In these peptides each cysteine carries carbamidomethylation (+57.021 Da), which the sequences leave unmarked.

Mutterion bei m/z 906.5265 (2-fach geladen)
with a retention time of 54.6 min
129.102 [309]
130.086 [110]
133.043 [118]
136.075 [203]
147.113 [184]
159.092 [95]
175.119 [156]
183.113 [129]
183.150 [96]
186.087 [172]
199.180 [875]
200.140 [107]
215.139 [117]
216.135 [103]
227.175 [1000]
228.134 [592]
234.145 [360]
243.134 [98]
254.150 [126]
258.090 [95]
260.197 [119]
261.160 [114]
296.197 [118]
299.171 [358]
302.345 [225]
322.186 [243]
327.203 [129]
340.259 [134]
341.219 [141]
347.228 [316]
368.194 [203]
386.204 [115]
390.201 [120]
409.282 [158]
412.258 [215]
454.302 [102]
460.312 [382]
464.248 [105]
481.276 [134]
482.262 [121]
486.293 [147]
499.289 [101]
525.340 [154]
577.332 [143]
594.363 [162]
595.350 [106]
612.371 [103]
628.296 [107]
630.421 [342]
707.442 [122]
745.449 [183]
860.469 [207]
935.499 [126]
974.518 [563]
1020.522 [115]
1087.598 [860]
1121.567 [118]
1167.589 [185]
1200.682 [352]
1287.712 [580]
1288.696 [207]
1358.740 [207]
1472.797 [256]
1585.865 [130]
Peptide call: LILNASILNDDGILLSK
Estimated confidence: 0.99
PTMs: none; Intensity explained: 70%; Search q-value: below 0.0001; Order not shown by the fragments: G12-I13
Peak labels:
129.102 [309] <y(1)-H2O>
130.086 [110] <y(1)-NH3>
133.043 [118] <?>
136.075 [203] <?>
147.113 [184] <y(1)>
159.092 [95] <?>
175.119 [156] <?>
183.113 [129] <?>
183.150 [96] <?>
186.087 [172] <internal NA>
199.180 [875] <a(2)>
200.140 [107] <internal LN-CO>
215.139 [117] <?>
216.135 [103] <y(2)-H2O>
227.175 [1000] <b(2)>
228.134 [592] <internal LN>
234.145 [360] <y(2)>
243.134 [98] <?>
254.150 [126] <?>
258.090 [95] <?>
260.197 [119] <?>
261.160 [114] <?>
296.197 [118] <?>
299.171 [358] <internal LNA>
302.345 [225] <?>
322.186 [243] <?>
327.203 [129] <?>
340.259 [134] <b(3)>
341.219 [141] <internal ILN>
347.228 [316] <y(3)>
368.194 [203] <?>
386.204 [115] <internal LNAS>
390.201 [120] <?>
409.282 [158] <?>
412.258 [215] <internal ILNA>
454.302 [102] <b(4)>
460.312 [382] <y(4)>
464.248 [105] <?>
481.276 [134] <?>
482.262 [121] <?>
486.293 [147] <?>
499.289 [101] <?>
525.340 [154] <b(5)>
577.332 [143] <?>
594.363 [162] <b(6)-H2O>
595.350 [106] <b(6)-NH3>
612.371 [103] <b(6)>
628.296 [107] <?>
630.421 [342] <y(6)>
707.442 [122] <b(7)-H2O>
745.449 [183] <y(7)>
860.469 [207] <y(8)>
935.499 [126] <?>
974.518 [563] <y(9)>
1020.522 [115] <?>
1087.598 [860] <y(10)>
1121.567 [118] <?>
1167.589 [185] <?>
1200.682 [352] <y(11)>
1287.712 [580] <y(12)>
1288.696 [207] <?>
1358.740 [207] <y(13)>
1472.797 [256] <y(14)>
1585.865 [130] <y(15)>

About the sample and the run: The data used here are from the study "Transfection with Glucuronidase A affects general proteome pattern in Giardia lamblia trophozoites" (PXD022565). Sample source (organism): Giardia duodenalis assemblage B. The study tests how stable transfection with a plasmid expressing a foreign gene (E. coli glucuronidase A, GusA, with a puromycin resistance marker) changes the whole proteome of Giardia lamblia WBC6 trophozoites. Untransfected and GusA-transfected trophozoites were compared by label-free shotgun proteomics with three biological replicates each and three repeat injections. The sample: strain: WBC6; material: trophozoites; genotype: wild type (untransfected); medium: modified TYI-S-33. Peptides were produced with trypsin as the protease. Fragmentation by HCD; spectra measured on Q Exactive HF.